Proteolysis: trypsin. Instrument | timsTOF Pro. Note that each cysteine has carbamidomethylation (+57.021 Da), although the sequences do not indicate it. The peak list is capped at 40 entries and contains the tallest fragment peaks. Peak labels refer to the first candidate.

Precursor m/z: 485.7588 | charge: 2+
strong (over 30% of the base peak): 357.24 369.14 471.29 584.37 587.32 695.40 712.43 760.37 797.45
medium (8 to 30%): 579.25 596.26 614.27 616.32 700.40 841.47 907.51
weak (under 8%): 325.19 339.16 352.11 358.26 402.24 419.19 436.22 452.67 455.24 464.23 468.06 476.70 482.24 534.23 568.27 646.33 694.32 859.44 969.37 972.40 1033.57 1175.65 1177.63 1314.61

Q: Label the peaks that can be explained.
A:
y(3): 357.24
y(4): 471.29
y(5): 584.37
y(6): 712.43
y(7): 841.47
b(5): 614.27
y(6)-NH3: 695.40
b(3)-H2O: 369.14
b(5)-H2O: 596.26
LNP internal: 325.19

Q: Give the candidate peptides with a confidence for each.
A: EEQLNPIK (confidence 0.99)